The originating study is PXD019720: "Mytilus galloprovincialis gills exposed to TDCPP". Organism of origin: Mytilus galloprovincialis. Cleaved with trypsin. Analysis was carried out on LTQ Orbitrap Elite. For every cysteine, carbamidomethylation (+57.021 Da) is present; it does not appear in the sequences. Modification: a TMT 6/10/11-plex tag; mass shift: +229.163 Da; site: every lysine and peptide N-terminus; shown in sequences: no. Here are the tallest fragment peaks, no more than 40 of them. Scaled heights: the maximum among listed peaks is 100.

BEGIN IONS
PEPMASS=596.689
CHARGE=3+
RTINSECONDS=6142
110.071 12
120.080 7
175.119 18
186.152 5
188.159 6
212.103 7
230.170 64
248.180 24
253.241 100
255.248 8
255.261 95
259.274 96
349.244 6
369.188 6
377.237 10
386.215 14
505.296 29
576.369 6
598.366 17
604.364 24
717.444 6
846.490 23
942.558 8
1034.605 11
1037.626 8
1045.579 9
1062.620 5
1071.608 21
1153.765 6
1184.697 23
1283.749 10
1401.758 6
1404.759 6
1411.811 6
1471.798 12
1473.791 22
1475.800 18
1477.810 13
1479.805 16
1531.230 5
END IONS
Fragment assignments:
m/z 230.170: cleaved tag
m/z 505.296: b2
m/z 604.364: b3
m/z 1184.697: y8
m/z 846.490: b5
m/z 1071.608: y7
m/z 175.119: y1
m/z 386.215: y3
m/z 377.237: b1
m/z 1283.749: y9
m/z 1045.579: b7
m/z 942.558: y6
m/z 120.080: immonium F
m/z 349.244: a1
m/z 369.188: y3-NH3
m/z 576.369: a3
m/z 717.444: b4
m/z 1411.811: y10
Top hit: FQVLEAQKPNR (firm, 99%)
Chemical formula: C75[13C]8H136N20[15N]2O21; Monoisotopic mass: 1787.0459 Da; Bond coverage: 8 of 10; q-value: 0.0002; Measured neutral mass: 1787.045 Da; Order taken from the database: A6-Q7, P9-N10